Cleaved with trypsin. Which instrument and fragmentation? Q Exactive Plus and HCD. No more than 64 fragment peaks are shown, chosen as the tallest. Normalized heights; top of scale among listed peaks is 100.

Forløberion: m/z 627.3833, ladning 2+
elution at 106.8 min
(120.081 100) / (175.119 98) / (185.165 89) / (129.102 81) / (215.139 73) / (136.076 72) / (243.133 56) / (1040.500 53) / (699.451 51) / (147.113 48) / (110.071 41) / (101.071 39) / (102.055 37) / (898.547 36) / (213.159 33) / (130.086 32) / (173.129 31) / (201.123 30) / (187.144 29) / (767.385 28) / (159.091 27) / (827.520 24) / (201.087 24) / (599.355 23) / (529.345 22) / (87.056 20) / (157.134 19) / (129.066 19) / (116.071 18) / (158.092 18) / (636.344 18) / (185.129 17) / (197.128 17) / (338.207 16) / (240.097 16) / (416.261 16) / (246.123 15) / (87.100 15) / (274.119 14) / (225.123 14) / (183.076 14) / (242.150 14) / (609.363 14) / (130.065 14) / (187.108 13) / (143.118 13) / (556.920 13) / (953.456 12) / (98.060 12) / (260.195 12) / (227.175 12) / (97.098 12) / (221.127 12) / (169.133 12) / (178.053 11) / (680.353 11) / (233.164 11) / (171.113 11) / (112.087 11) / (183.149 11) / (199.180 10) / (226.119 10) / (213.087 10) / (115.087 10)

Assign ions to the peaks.
101.071 immonium Q, 102.055 a1, 112.087 immonium R-17, 158.092 y1-17, 175.119 y1, 215.139 a2, 225.123 b2-18, 243.133 b2, 338.207 b3-18, 416.261 y3, 529.345 y4, 699.451 y6, 898.547 y8

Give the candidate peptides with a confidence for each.
#1 ELLAQGIILQR [confident]